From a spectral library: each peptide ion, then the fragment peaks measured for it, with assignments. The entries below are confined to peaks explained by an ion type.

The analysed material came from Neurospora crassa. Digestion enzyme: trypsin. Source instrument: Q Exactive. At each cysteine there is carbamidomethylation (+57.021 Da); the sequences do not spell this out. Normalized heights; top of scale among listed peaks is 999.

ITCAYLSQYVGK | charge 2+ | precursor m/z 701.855
101.0710 200 imm(Q)
129.1020 999 y1-H2O
130.0860 191 y1-NH3
133.0430 912 imm(C(cam))
136.0760 589 imm(Y)
147.1130 411 y1
186.1230 202 y2-H2O
187.1080 89 y2-NH3
187.1440 754 a2
197.1290 307 b2-H2O
204.1340 816 y2
215.1390 447 b2
303.2020 476 y3
311.1710 120 internal LSQ-H2O
329.1830 148 internal LSQ
333.1230 399 internal TCA
348.1900 91 internal AYL
357.1580 402 b3-H2O
375.1680 80 b3
379.1610 404 internal SQY
395.1380 556 internal CAY
446.2060 82 b4
466.2660 407 y4
478.2280 98 internal SQYV
492.2430 174 internal YLSQ
496.1850 80 internal TCAY
508.2200 91 internal CAYL
577.2940 119 y5-NH3
594.3260 158 y5
681.3570 695 y6
794.4390 529 y7
957.5050 485 y8
1028.5400 350 y9
Posterior probability: 99%

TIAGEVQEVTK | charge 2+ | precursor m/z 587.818
101.0710 159 imm(Q)
102.0550 102 imm(E)
129.1020 216 y1-H2O
130.0860 83 y1-NH3
147.1130 111 y1
187.1440 999 a2
197.1270 18 b2-H2O
215.1390 176 b2
242.1500 35 internal IAG
248.1600 41 y2
258.1070 95 internal AGE
286.1390 47 internal GEV
347.2280 18 y3
357.1780 73 internal EVQ
476.2700 54 y4
604.3250 38 y5
703.3930 17 y6
889.4490 46 y8
960.5020 143 y9
Posterior probability: 99%

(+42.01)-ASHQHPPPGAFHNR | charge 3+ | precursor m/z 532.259
101.0710 57 imm(Q)
110.0720 701 imm(H)
112.0870 31 imm(R-NH3)
114.0550 24 b1
120.0810 69 imm(F)
155.0810 72 internal PG
158.0920 26 y1-NH3
167.1180 92 internal PP-CO
175.1190 235 y1
183.0760 18 b2-H2O
195.1130 57 internal PP
197.1030 61 internal SH-CO
213.6140 57 y3^2
225.0980 110 internal SH
226.1180 68 internal PGA
235.1190 53 internal HP
238.1300 24 internal HQ-CO
252.1090 23 internal HN
266.1250 115 internal HQ
272.1360 24 y2-NH3
287.1460 18 y4^2
289.1620 77 y2
302.1340 106 b5^2
310.1490 94 a3
320.1350 71 b3-H2O
322.6650 17 y5^2
338.1460 295 b3
350.6600 78 b6^2
351.1730 30 y6^2
353.1560 85 internal SHQ
391.1860 52 y7-NH3^2
399.7030 433 y7^2
409.1950 27 y3-NH3
426.2200 133 y3
438.2090 62 a4
448.2330 486 y8^2
466.2040 646 b4
490.2150 28 internal SHQH
496.7580 109 y9^2
500.2320 19 internal HQHP
510.2470 46 internal PGAFH
573.2870 117 y4
575.2680 246 a5
585.2480 78 b5-H2O
586.2410 58 b5-NH3
603.2620 516 b5
624.2870 27 internal PGAFHN
644.3210 80 y5
684.3150 22 y6-NH3
701.3470 282 y6
781.3670 61 y7-NH3
798.4000 999 y7
878.4180 60 y8-NH3
895.4530 318 y8
992.5040 176 y9
Posterior probability: 99%

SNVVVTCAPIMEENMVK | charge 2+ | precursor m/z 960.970
104.0530 15 imm(M)
129.1020 98 y1-H2O
130.0870 57 y1-NH3
147.1130 65 y1
171.1490 83 internal VV-CO
173.1290 16 internal VT-CO
174.0870 18 a2
183.1490 47 internal PI-CO
185.0550 27 b2-NH3
186.1230 19 internal NV-CO
199.1440 82 internal VV
201.1230 42 internal VT
202.0820 999 b2
211.1440 16 internal PI
214.1180 21 internal NV
261.0910 23 internal ME
262.0860 14 internal TC
273.1550 107 a3
283.1410 29 b3-H2O
301.1500 959 b3
382.2110 33 b4-H2O
383.1900 21 b4-NH3
400.2190 320 b4
471.2260 59 internal PIME
482.2540 16 b5-NH3
491.2620 73 y4
499.2850 65 b5
504.1710 20 internal MEEN
600.2650 60 internal PIMEE
620.3040 79 y5
714.3060 50 internal PIMEEN
731.3280 18 y6-H2O
749.3460 47 y6
880.3800 55 y7
1073.4890 18 y9-NH3
1090.5260 227 y9
1161.5649 83 y10
1321.5920 27 y11
1422.6370 100 y12
1521.6960 25 y13
1620.7590 17 y14
Posterior probability: 99%